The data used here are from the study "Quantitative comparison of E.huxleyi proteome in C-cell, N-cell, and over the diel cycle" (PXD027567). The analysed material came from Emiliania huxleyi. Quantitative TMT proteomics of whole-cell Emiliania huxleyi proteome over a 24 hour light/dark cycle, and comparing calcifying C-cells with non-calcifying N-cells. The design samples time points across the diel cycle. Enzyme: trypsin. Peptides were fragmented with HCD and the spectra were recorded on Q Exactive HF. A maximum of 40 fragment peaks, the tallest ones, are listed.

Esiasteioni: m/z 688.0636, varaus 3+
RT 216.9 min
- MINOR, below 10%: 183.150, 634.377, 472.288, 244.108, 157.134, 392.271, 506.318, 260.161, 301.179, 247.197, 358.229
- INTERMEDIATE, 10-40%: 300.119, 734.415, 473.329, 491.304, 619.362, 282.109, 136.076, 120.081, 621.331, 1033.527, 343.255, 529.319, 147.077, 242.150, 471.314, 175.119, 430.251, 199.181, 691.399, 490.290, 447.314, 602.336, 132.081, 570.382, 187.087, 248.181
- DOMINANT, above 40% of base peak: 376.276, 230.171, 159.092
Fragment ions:
tag ion	230.171
internal PSD-H2O	282.109
internal PSD	300.119
y3-H2O++	301.179
b1+	343.255
y1+	376.276
b2+	490.290
y2+	491.304
y3-NH3+	602.336
y3+	619.362
b3+	621.331
b4+	734.415
b7+	1033.527
Top candidate: (+229.16)-LM(+15.99)MLPSDIALIQDK(+229.16)
Probability correct: 0.95
Competing matches: none
PTMs: a TMT 6/10/11-plex tag on the N-terminus, oxidation on M2 and a TMT 6/10/11-plex tag on K14 | Elemental formula: C86[13C]8H162N18[15N]2O26S2 | Theoretical neutral mass: 2061.1620 Da | Share of listed intensity explained: 52% | Cleavages seen: 8 of 13 | Measured neutral mass: 2061.169 Da | Order taken from the database: P5-D7, I8-I11